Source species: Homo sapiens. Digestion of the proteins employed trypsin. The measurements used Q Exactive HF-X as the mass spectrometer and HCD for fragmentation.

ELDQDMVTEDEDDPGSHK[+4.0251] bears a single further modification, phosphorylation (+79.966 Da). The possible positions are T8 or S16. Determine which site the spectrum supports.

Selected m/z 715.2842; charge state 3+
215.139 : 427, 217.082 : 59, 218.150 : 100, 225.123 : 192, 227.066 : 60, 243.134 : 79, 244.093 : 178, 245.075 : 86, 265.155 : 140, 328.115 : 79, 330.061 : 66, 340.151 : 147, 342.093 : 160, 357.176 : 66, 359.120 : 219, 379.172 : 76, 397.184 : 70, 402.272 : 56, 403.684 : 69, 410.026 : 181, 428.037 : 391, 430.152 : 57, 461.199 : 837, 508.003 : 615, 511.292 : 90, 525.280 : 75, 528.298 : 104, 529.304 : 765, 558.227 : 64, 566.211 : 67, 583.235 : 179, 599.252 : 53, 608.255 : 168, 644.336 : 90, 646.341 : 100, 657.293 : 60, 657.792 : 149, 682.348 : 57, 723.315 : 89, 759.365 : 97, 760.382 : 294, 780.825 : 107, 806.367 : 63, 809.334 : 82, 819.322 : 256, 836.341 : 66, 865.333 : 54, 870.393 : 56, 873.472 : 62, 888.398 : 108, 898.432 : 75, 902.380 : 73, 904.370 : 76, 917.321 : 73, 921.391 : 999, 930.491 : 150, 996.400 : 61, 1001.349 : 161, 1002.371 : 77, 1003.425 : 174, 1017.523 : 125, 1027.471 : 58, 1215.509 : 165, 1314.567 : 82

The modification lies on T8, hence ELDQDMVT[+79.9663]EDEDDPGSHK[+4.0251]. Ion(s) y5(2+) at 265.155, y5 at 529.304 and y9 at 1003.425: match for T8, no match for S16.

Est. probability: 99%
Ions assigned: a2 = 215.139 | b2-H2O = 225.123 | b2 = 243.134 | y5(2+) = 265.155 | internal DDP = 328.115 | b3-H2O = 340.151 | internal LDQ = 357.176 | internal DQD = 359.120 | internal PGSH = 379.172 | y5-H2O = 511.292 | y5 = 529.304 | y10-NH3(2+) = 558.227 | b5-H2O = 583.235 | y11-H3PO4(2+) = 608.255 | y6 = 644.336 | y12-H3PO4(2+) = 657.792 | y13-H3PO4(2+) = 723.315 | y7 = 759.365 | y14-H3PO4(2+) = 780.825 | y8-H2O = 870.393 | y8 = 888.398 | y9 = 1003.425 | y11-H3PO4 = 1215.509 | y12-H3PO4 = 1314.567